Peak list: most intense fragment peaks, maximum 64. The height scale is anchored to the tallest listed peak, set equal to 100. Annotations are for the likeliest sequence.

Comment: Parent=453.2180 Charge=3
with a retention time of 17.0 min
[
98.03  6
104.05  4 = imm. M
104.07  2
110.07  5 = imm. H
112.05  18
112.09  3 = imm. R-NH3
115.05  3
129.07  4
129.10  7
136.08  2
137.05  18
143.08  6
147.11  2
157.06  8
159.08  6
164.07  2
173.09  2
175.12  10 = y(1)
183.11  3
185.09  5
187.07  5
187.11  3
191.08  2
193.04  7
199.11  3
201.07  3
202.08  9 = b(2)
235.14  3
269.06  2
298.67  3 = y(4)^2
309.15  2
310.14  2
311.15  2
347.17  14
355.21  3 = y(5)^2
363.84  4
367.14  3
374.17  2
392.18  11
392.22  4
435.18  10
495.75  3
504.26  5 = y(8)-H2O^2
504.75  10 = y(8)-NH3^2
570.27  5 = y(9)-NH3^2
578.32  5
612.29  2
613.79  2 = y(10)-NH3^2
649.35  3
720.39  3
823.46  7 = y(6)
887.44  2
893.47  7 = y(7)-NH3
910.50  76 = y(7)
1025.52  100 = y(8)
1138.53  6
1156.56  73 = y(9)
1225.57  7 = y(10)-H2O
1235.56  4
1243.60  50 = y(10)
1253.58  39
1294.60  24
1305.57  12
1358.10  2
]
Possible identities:
1. NSMDSNIHQRR	0.99
Precursor mass error: +0.4 ppm
Explained intensity: 57%
Bonds covered: 8 of 10
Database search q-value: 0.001
From protein: Neogenin (NEO1, Q92859)
Taxon: Homo sapiens
Neutral mass: 1356.632 Da
Residues whose order the peaks leave open: H8-R10

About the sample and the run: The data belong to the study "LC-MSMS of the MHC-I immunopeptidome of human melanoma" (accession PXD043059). Derived from Homo sapiens. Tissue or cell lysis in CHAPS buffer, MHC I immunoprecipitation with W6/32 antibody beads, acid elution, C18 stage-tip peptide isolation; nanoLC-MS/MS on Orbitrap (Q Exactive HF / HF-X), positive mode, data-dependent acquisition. Sample details: extract: MHC class I immunoprecipitated peptides. No digest: the peptides were measured without adding a protease.